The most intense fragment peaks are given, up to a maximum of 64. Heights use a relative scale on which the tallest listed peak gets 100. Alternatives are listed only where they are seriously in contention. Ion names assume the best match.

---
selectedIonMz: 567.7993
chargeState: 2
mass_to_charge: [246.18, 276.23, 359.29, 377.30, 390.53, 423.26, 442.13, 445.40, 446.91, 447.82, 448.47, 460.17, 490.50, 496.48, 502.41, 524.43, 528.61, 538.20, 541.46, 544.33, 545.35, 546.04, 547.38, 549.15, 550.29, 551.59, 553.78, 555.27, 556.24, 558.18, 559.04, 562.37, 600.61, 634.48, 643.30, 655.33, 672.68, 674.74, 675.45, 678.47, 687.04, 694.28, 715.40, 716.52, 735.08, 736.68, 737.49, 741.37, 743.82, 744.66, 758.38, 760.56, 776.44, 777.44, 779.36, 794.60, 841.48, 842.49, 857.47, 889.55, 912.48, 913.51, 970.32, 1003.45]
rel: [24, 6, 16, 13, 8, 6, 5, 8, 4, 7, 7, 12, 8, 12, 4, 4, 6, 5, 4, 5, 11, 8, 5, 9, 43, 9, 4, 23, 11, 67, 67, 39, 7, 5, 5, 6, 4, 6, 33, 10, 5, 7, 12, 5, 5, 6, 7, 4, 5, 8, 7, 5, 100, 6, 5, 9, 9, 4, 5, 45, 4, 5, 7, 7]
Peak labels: 246.18 -> b2; 276.23 -> y2; 359.29 -> b3 or y3-H2O; 377.30 -> y3; 460.17 -> b4; 544.33 -> y5-H2O; 545.35 -> y5-NH3 or a5; 555.27 -> b5-H2O; 559.04 -> parent-H2O^2+; 562.37 -> y5; 675.45 -> y6; 741.37 -> b7-NH3; 776.44 -> y7; 777.44 -> y7 isotope; 841.48 -> b8-H2O; 889.55 -> y8
Candidate: MNITINATTR
Confidence: 0.99
Mods: none; Molecular formula: C46H83N15O16S; Calculated mass: 1133.5863 Da; Error: -2.0 ppm; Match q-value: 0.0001; Order taken from the database: M1-N2, N6-A7, T9-R10

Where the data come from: Species listed for the study: Bathymodiolus thermophilus and Bathymodiolus azoricus. Recorded for this sample: material: gill tissue. Cleaved with trypsin. Fragments were measured at unit resolution, so match them within 0.5 m/z.